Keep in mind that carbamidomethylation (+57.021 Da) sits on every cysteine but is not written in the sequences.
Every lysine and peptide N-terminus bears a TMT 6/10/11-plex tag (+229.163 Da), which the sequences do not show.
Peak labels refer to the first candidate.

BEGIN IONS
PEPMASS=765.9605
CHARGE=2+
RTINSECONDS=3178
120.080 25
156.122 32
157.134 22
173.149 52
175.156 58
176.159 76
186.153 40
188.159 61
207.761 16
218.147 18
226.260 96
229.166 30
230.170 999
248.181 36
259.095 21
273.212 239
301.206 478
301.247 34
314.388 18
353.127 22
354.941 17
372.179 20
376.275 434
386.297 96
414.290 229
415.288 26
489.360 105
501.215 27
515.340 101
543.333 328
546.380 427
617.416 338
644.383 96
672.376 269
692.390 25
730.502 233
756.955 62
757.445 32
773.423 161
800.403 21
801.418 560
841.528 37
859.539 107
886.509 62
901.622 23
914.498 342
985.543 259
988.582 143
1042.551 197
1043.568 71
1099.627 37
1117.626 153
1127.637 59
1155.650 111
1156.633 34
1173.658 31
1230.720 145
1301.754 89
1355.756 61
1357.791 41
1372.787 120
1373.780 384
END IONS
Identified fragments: y1 +K (376.275), y2 +L (489.360), y3 +G (546.380), y4 +A (617.416), y5 +L (730.502), y6 +E (859.539), y7 +E (988.582), y8 +E (1117.626), y9 +L (1230.720), b1 +A (301.206), b2 +L (414.290), b3 +E (543.333), b4 +E (672.376), b5 +E (801.418), b6 +L (914.498), b7 +A (985.543), b8 +G (1042.551), b9 +L (1155.650), y6-H2O (841.528), y8-H2O (1099.627), a1 (273.212), a2 (386.297), a3 (515.340), a4 (644.383), a5 (773.423), a6 (886.509), p-H2O^2+ (756.955), p-NH3^2+ (757.445), internal-LEEE (501.215), tag ion (230.170)
ID: ALEEELAGLK
Confidence: 0.99
Close rivals: none
Mods: only the fixed ones; Elemental formula: C63[13C]8H121N13[15N]2O21; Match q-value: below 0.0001; From protein: Structural maintenance of chromosomes protein 2 (SMC2, O95347); Protein positions: 697-706; Organism: Homo sapiens; Observed mass: 1529.906 Da; Residues the ladder does not order: none

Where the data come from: The sample material stems from Homo sapiens. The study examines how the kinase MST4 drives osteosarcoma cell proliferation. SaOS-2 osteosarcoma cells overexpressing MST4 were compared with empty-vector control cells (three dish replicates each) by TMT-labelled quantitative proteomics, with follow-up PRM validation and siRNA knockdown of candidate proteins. Experimental condition: strain: SaOS-2; material: osteosarcoma cells; tmt mix: MST4 overexpression and empty vector control, three replicates each. The digest was prepared with trypsin. Fragment spectra were generated by HCD and measured on Orbitrap Fusion.